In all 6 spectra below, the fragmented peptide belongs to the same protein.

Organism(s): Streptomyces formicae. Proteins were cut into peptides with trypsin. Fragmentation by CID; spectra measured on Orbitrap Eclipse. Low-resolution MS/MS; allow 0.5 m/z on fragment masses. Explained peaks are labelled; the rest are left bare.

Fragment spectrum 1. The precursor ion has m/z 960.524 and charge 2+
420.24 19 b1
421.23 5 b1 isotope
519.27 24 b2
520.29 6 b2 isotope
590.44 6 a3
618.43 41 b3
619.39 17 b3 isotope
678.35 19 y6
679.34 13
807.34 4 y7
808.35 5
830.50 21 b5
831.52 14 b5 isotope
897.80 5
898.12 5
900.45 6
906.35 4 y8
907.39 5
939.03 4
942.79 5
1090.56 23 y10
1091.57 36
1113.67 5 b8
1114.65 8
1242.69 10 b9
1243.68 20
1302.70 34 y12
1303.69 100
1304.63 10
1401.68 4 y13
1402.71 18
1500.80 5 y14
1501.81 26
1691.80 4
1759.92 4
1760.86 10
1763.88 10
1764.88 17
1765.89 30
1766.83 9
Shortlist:
- [+304.2071]-DVVPDALVEPTAAYR 0.99

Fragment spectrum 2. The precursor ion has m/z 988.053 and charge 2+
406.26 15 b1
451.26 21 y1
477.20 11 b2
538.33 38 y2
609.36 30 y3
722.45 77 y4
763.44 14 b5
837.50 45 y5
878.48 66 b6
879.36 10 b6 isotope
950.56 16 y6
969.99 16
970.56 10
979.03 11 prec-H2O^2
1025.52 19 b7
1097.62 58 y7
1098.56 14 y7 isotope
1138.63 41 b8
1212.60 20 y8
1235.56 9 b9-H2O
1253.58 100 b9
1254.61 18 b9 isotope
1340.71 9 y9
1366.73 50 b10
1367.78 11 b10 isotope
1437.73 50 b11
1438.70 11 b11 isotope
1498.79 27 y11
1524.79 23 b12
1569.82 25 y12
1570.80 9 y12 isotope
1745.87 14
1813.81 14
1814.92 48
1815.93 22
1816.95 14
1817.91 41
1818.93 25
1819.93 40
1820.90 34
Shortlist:
- [+304.2071]-TAGTQDFIDLASK[+304.2071] 0.99

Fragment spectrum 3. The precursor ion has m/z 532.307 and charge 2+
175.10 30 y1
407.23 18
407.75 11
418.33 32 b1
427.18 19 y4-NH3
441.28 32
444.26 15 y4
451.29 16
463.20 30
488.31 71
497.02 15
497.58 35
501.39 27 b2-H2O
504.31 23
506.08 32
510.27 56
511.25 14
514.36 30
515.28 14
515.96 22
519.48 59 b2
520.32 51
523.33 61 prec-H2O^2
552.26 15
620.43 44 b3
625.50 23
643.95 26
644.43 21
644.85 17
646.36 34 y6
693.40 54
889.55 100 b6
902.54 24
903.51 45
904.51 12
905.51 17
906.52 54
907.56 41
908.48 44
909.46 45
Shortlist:
- [+304.2071]-ITTPGDR 0.90

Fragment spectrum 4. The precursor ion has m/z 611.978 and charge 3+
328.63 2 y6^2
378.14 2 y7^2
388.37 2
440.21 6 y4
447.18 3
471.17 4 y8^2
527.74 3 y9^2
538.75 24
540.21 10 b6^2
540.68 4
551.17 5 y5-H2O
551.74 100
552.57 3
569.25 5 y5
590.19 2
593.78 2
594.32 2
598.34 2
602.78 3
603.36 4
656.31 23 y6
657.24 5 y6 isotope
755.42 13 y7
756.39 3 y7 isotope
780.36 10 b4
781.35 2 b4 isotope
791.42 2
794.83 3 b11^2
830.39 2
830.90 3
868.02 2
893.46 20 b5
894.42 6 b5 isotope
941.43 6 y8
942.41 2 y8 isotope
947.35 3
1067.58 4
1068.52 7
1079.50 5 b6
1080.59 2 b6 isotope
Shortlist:
- [+304.2071]-SWSDLWVSEGHAR 0.99

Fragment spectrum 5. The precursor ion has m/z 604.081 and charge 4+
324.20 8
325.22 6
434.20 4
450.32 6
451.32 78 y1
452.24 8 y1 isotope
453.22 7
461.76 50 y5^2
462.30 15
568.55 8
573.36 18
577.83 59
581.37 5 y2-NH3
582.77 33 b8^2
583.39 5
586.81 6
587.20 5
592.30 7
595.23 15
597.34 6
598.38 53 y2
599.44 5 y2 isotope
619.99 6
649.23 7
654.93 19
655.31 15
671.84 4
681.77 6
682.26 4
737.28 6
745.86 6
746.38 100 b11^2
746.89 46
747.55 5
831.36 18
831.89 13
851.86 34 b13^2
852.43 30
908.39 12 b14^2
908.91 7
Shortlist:
- [+304.2071]-RDYGAPAEPTEPNLFK[+304.2071] 0.99

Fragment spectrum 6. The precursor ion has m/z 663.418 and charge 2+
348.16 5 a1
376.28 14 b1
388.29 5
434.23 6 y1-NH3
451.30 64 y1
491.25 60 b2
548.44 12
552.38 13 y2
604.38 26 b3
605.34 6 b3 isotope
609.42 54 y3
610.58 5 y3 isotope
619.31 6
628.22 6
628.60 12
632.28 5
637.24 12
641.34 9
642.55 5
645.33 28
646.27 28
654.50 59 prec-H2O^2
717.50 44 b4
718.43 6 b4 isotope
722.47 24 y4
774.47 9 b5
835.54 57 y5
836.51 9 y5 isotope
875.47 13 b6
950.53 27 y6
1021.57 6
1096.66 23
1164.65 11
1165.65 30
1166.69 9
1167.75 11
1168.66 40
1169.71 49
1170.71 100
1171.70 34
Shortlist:
- [+304.2071]-ADLLGTK[+304.2071] 0.99

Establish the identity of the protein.
Aminopeptidase N (KY5_1178, A0A291Q3X4).

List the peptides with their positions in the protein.
ITTPGDR (198-204), DVVPDALVEPTAAYR (260-274), ADLLGTK (320-326), SWSDLWVSEGHAR (350-362), RDYGAPAEPTEPNLFK (393-408), TAGTQDFIDLASK (446-458).

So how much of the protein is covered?
They cover 14% of the protein, 71 of its 492 residues.